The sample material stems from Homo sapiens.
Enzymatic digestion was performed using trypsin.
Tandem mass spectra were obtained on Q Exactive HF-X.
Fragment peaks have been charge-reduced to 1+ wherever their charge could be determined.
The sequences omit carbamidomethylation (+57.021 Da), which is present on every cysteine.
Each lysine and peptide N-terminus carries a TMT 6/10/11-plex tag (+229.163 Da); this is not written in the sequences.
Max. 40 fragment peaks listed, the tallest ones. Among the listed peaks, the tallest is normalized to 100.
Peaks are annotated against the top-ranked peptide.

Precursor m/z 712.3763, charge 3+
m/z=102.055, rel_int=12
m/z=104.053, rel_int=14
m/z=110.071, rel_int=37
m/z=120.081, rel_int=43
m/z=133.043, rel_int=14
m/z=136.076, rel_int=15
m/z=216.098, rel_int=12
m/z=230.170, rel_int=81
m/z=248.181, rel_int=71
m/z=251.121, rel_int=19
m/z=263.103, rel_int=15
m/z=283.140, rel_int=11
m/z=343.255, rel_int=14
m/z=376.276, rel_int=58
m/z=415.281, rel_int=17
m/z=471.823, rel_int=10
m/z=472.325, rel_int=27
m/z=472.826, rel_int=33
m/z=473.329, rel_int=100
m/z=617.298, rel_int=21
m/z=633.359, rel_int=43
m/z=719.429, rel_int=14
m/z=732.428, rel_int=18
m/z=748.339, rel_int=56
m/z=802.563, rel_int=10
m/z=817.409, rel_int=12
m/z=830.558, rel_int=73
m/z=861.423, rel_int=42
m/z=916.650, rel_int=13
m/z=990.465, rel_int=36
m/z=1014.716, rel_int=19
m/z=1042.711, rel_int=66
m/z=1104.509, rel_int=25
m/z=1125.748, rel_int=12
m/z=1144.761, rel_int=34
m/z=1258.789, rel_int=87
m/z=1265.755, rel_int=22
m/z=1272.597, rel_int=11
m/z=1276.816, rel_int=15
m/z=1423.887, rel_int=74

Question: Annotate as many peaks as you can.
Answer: 102.055 = imm(E), 104.053 = imm(M), 133.043 = imm(C(cam)), 230.170 = whole tag, 376.276 = y1, 473.329 = y2, 617.298 = b3, 633.359 = y3, 732.428 = y4, 748.339 = b4, 861.423 = b5, 990.465 = b6, 1104.509 = b7, 1272.597 = b9-18

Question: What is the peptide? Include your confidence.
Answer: EEEMLENVSLVCPK (very high)

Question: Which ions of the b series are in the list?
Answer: b3, b4, b5, b6 and b7.